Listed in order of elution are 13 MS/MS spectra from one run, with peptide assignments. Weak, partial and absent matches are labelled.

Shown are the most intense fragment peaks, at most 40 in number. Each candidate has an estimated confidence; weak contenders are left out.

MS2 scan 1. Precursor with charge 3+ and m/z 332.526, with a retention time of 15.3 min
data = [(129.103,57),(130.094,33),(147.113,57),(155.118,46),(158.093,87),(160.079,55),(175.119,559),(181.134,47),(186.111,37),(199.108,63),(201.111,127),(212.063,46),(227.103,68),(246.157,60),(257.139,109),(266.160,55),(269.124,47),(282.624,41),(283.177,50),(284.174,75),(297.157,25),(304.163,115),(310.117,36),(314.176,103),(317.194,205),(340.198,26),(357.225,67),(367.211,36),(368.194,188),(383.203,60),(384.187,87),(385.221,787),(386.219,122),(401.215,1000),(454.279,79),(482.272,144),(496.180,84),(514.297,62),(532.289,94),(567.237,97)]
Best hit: KGQAPLPER
Assignment confidence: 99%
Calculated monoisotopic mass: 994.5560 Da; From protein: Carbamoyl phosphate synthase small chain (carA, Q57C28); Residues: 395-403; Stretches of unproven order: K1-A4
Fragment assignments: 158.09: y1-NH3 | 175.12: y1 | 199.11: internal PE-CO | 201.11: y3^2 | 227.10: internal PE | 297.16: b3-NH3 | 304.16: y2 | 357.23: a4 | 367.21: b4-H2O | 368.19: b4-NH3 | 383.20: y3-H2O | 384.19: y3-NH3 | 385.22: b4 | 401.22: y3 | 454.28: a5 | 482.27: b5 | 514.30: y4

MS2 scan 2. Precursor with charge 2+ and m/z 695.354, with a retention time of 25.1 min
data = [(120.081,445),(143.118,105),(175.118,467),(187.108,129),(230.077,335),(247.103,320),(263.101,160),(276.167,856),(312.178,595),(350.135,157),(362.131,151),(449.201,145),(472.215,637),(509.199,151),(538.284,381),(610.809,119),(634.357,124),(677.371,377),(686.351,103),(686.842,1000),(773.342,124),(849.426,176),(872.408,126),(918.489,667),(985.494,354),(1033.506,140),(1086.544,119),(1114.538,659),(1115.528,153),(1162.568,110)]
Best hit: RAEDTAEVIETR
Assignment confidence: 99%
Calculated monoisotopic mass: 1388.6896 Da; From protein: Guanylate kinase (gmk, Q57EQ3); Residues: 148-159; Stretches of unproven order: R1-A2, E3-D4, T5-E7
Fragment assignments: 175.12: y1 | 276.17: y2 | 472.22: b4 | 686.35: prec-H2O^2 | 686.84: prec-NH3^2 | 773.34: b7 | 872.41: b8 | 918.49: y8 | 985.49: b9 | 1086.54: a10 | 1114.54: b10 | 1162.57: y10

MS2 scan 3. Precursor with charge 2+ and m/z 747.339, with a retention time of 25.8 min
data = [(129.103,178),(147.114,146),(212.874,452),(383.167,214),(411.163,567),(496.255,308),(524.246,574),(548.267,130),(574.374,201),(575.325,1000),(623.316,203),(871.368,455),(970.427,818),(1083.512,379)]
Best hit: SADHLVC(+57.02)YSENAK
Assignment confidence: 90%
Calculated monoisotopic mass: 1492.6616 Da; From protein: Glycosyl transferase, group 1 family protein (BruAb1_0988, Q57DE5); Residues: 261-273; Stretches of unproven order: S1-H4, C7-Y8, S9-A12
Fragment assignments: 129.10: y1-H2O | 147.11: y1 | 383.17: b7-H2O^2 | 411.16: b4 | 496.26: a5 | 524.25: b5 | 548.27: y5 | 623.32: b6 | 871.37: y7 | 970.43: y8 | 1083.51: y9

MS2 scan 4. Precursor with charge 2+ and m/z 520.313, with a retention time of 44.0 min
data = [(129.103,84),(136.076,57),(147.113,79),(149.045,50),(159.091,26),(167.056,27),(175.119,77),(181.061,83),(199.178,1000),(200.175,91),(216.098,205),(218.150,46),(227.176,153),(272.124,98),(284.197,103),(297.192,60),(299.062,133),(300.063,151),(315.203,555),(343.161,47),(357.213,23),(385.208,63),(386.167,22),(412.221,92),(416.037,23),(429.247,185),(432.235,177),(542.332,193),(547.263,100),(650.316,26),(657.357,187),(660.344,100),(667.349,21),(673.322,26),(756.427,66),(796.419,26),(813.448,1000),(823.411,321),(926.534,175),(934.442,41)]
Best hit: IIGVDINPAK
Assignment confidence: 99%
Calculated monoisotopic mass: 1038.6073 Da; From protein: S-(hydroxymethyl)glutathione dehydrogenase (BruAb1_0127, Q57FP2); Residues: 214-223; Stretches of unproven order: none
Fragment assignments: 129.10: y1-H2O | 147.11: y1 | 199.18: a2 | 218.15: y2 | 227.18: b2 | 272.12: internal GVD | 284.20: b3 | 297.19: y3-H2O | 315.20: y3 | 343.16: internal DIN | 385.21: internal IGVD | 412.22: y4-NH3 | 429.25: y4 | 542.33: y5 | 657.36: y6 | 756.43: y7 | 796.42: y8-NH3 | 813.45: y8 | 926.53: y9
Likely also present: SQYIDWAR (2+), giving 175.12: y1 | 216.10: b2 | 432.24: y3 | 547.26: y4 | 660.34: y5 | 823.41: y6

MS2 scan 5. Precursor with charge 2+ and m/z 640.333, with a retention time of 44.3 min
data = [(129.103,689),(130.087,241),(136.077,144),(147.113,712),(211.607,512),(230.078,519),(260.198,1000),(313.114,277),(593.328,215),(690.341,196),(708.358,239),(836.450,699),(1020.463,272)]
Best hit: NDTIKDFADLK
Assignment confidence: 99%
Calculated monoisotopic mass: 1278.6456 Da; From protein: FliY, amino acid ABC transporter, periplasmic amino acid-binding protein (fliY, Q578H0); Residues: 130-140; Stretches of unproven order: N1-D2, T3-I4, F7-D9
Fragment assignments: 129.10: y1-H2O | 130.09: y1-NH3 | 147.11: y1 | 230.08: b2 | 260.20: y2 | 313.11: b3-H2O | 593.33: y5 | 690.34: y6-H2O | 708.36: y6 | 836.45: y7 | 1020.46: b9

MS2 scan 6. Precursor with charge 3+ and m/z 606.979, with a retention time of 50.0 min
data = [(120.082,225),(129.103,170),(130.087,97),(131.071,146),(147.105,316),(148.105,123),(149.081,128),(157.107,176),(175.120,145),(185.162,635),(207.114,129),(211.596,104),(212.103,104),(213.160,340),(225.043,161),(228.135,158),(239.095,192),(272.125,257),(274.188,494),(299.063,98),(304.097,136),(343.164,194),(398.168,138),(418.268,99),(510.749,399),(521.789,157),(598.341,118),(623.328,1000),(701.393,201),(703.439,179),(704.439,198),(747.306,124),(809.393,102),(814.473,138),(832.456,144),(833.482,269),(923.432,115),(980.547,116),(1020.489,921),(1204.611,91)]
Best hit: VLMDGVALPNADPHDVR
Assignment confidence: 99%
Calculated monoisotopic mass: 1817.9094 Da; From protein: ABC transporter, ATP binding/permease protein (BruAb1_1700, Q57BG5); Residues: 410-426; Stretches of unproven order: V1-L2, M3-V6, A7-L8, A11-D12, P13-D15
Fragment assignments: 175.12: y1 | 212.10: internal PN | 213.16: b2 | 228.14: internal GVA | 272.13: internal DGV | 274.19: y2 | 304.10: internal MDG | 343.16: internal DGVA | 398.17: internal PNAD | 510.75: y9^2 | 623.33: y5 | 809.39: y7 | 923.43: y8 | 1020.49: y9 | 1204.61: y11

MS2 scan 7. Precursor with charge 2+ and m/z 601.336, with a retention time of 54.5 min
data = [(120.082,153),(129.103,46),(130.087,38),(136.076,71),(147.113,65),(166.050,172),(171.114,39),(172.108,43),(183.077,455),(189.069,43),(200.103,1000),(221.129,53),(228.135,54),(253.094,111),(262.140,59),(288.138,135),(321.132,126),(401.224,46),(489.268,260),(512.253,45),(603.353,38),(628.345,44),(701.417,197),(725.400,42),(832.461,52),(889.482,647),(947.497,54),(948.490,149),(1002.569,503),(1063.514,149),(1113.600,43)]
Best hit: AQIGMVLNLDK
Assignment confidence: 99%
Calculated monoisotopic mass: 1200.6536 Da; From protein: NarH, respiratory nitrate reductase, beta subunit (narH, Q577B3); Residues: 5-15; Stretches of unproven order: A1-Q2, V6-L7, N8-L9
Fragment assignments: 129.10: y1-H2O | 130.09: y1-NH3 | 147.11: y1 | 171.11: internal IG | 172.11: a2 | 183.08: b2-NH3 | 189.07: internal GM | 200.10: b2 | 228.14: internal LN | 262.14: y2 | 288.14: internal GMV | 401.22: internal IGMV | 489.27: y4 | 701.42: y6 | 832.46: y7 | 889.48: y8 | 1002.57: y9 | 1113.60: y10-NH3

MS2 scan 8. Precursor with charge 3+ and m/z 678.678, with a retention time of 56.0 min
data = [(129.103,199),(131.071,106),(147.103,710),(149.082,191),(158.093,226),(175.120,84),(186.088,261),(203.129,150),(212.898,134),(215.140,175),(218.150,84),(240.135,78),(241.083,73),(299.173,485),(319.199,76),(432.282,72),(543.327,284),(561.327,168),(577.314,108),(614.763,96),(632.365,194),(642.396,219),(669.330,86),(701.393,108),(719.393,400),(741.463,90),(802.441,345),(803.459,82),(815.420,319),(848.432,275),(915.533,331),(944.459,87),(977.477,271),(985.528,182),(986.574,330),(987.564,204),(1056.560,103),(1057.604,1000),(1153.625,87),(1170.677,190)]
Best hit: IEKELSDLEEESAELTAK
Assignment confidence: 99%
Calculated monoisotopic mass: 2033.0052 Da; From protein: Chaperone protein ClpB (clpB, Q57B27); Residues: 445-462; Stretches of unproven order: I1-D7, L8-E9
Fragment assignments: 129.10: y1-H2O | 215.14: a2 | 218.15: y2 | 319.20: y3 | 432.28: y4 | 561.33: y5 | 632.37: y6 | 701.39: y7-H2O | 719.39: y7 | 815.42: b7 | 848.43: y8 | 944.46: b17^2 | 977.48: y9
Likely also present: GFPADEVVPLASR (2+), giving 175.12: y1 | 543.33: y5 | 642.40: y6 | 741.46: y7 | 985.53: y9 | 1153.63: y11

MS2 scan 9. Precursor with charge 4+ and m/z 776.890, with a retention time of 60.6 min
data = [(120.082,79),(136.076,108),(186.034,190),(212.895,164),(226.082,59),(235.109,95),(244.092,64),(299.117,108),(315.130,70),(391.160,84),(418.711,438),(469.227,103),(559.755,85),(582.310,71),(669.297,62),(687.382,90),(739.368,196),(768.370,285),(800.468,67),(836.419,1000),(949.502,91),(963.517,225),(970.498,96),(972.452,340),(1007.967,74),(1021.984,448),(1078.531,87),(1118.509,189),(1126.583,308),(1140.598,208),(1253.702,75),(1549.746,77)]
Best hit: SSSFVVYIGTHGDAGAHAADVILPGAAYTEK
Assignment confidence: 60%
Fragment assignments: 120.08: imm(F) | 136.08: imm(Y) | 235.11: internal SF | 244.09: b3-H2O | 315.13: internal DAGA | 391.16: b4-H2O | 418.71: y8^2 | 739.37: y7 | 836.42: y8 | 949.50: y9 | 972.45: b20^2 | 1021.98: b21^2 | 1078.53: b22^2 | 1549.75: b16

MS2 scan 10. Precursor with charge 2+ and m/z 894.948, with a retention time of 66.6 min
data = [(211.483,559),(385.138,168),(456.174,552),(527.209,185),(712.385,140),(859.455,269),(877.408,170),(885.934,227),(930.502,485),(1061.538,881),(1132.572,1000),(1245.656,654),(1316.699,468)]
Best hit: QGTDAALAMAFGHVMLR
Assignment confidence: 90%
Calculated monoisotopic mass: 1787.8811 Da; From protein: nitrate reductase (quinone) (narG, Q577B4); Residues: 300-316; Stretches of unproven order: Q1-A5, G12-R17
Fragment assignments: 385.14: b4-NH3 | 456.17: b5-NH3 | 527.21: b6-NH3 | 712.39: y6 | 859.46: y7 | 885.93: prec-H2O^2 | 930.50: y8 | 1061.54: y9 | 1132.57: y10 | 1245.66: y11 | 1316.70: y12

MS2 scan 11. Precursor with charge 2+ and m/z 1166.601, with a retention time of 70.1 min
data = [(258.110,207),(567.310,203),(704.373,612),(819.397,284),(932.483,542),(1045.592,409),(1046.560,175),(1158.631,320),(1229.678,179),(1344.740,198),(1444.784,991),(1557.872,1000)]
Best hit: AEGAMDTVITNALILDHSGIYK
Assignment confidence: 90%
Calculated monoisotopic mass: 2331.1780 Da; From protein: Urease subunit alpha 1 (ureC1, Q93T81); Residues: 64-85; Stretches of unproven order: A1-G3, A4-V8, T10-N11, S18-K22
Fragment assignments: 258.11: b3 | 567.31: y5 | 704.37: y6 | 819.40: y7 | 932.48: y8 | 1158.63: y10 | 1229.68: y11 | 1444.78: y13 | 1557.87: y14

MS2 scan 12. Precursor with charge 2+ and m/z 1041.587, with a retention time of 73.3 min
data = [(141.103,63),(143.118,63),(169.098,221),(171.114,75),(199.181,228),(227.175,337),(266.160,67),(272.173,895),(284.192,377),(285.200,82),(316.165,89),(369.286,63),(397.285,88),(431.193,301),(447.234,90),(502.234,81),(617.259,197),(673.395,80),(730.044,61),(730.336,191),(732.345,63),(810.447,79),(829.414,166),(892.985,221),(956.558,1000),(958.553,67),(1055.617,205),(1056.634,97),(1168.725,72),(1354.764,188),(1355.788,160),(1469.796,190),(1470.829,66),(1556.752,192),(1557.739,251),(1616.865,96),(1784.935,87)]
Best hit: ILAPAFDGELVPVSLLYHK
Assignment confidence: 99%
Calculated monoisotopic mass: 2081.1561 Da; From protein: PtrB, protease (ptrB, Q57EG6); Residues: 436-454; Stretches of unproven order: P4-A5, G8-E9, P12-S14, Y17-K19
Fragment assignments: 141.10: internal AP-CO | 169.10: internal AP | 199.18: a2 | 227.18: b2 | 266.16: y2-H2O | 316.17: internal PAF | 431.19: internal PAFD | 447.23: y3 | 617.26: internal PAFDGE | 673.40: y5 | 892.99: y16^2 | 956.56: y8 | 1055.62: y9 | 1168.73: y10 | 1354.76: y12 | 1469.80: y13 | 1616.87: y14 | 1784.94: y16

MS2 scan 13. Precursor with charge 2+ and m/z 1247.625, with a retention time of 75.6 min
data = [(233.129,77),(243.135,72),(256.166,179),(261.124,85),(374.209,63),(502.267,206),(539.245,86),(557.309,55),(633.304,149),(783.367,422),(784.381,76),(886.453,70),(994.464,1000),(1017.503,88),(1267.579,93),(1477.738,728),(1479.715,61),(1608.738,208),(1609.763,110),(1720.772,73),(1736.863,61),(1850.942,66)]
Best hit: AALEPYLQMPLSSVPNPFGGDYK
Assignment confidence: 90%
Calculated monoisotopic mass: 2493.2250 Da; From protein: Lysine--tRNA ligase (lysS, Q578R8); Residues: 109-131; Stretches of unproven order: A1-L3, E4-L7, P10-L11, S12-V14, P15-N16, P17-F18, G19-K23
Fragment assignments: 233.13: internal PY-CO | 243.14: internal LE | 256.17: b3 | 261.12: internal PY | 374.21: internal PYL | 502.27: internal PYLQ | 539.25: y5 | 633.30: internal PYLQM | 783.37: y7 | 886.45: b8 | 994.46: y9 | 1017.50: b9 | 1267.58: y12 | 1477.74: y14 | 1736.86: y16

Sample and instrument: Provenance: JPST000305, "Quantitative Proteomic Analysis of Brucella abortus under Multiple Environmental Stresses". In terms of species, the sample is from Brucella abortus. Sample conditions: strain: 104-M; material: cells. Protease: trypsin. MS/MS acquired on Q Exactive.